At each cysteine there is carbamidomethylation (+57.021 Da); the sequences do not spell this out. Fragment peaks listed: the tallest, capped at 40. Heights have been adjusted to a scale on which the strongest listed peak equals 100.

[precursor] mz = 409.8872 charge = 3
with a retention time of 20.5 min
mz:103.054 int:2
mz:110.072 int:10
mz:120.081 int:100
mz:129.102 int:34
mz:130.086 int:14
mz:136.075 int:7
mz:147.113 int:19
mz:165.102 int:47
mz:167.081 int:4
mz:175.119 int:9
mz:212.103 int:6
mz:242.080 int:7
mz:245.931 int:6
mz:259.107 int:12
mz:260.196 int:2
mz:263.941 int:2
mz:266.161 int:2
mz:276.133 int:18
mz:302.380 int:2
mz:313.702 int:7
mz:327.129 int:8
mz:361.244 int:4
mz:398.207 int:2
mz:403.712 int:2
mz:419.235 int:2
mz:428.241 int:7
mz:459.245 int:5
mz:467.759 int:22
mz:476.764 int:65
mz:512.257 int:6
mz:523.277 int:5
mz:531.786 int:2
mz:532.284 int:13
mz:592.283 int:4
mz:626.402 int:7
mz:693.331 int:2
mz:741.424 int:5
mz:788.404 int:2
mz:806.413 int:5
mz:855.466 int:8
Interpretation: FQPNDHKTIK [0.99]
Chemical formula: C55H86N16O16 | Calculated monoisotopic mass: 1226.6408 Da | Explained intensity: 77% | Backbone bonds with an ion: 7 of 9 | Species: Homo sapiens | Order not fixed by the main ion series: F1-Q2, H6-K7
What each peak is:
mz:103.054 int:2 (n/a)
mz:110.072 int:10 (imm(H))
mz:120.081 int:100 (imm(F))
mz:129.102 int:34 (y1-H2O)
mz:130.086 int:14 (y1-NH3)
mz:136.075 int:7 (n/a)
mz:147.113 int:19 (y1)
mz:165.102 int:47 (n/a)
mz:167.081 int:4 (n/a)
mz:175.119 int:9 (n/a)
mz:212.103 int:6 (internal-PN)
mz:242.080 int:7 (n/a)
mz:245.931 int:6 (n/a)
mz:259.107 int:12 (b2-NH3)
mz:260.196 int:2 (y2)
mz:263.941 int:2 (n/a)
mz:266.161 int:2 (internal-HK)
mz:276.133 int:18 (b2)
mz:302.380 int:2 (n/a)
mz:313.702 int:7 (y5^2)
mz:327.129 int:8 (internal-PND)
mz:361.244 int:4 (y3)
mz:398.207 int:2 (n/a)
mz:403.712 int:2 (n/a)
mz:419.235 int:2 (y7-H2O^2)
mz:428.241 int:7 (y7^2)
mz:459.245 int:5 (n/a)
mz:467.759 int:22 (y8-H2O^2)
mz:476.764 int:65 (y8^2)
mz:512.257 int:6 (n/a)
mz:523.277 int:5 (n/a)
mz:531.786 int:2 (y9-H2O^2)
mz:532.284 int:13 (y9-NH3^2)
mz:592.283 int:4 (internal-PNDHK)
mz:626.402 int:7 (y5)
mz:693.331 int:2 (internal-PNDHKT)
mz:741.424 int:5 (y6)
mz:788.404 int:2 (n/a)
mz:806.413 int:5 (n/a)
mz:855.466 int:8 (y7)

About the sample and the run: The specimen is from Homo sapiens. Sample conditions: material: cultured breast cancer cells. The sample was digested using trypsin. Fragmentation type: HCD.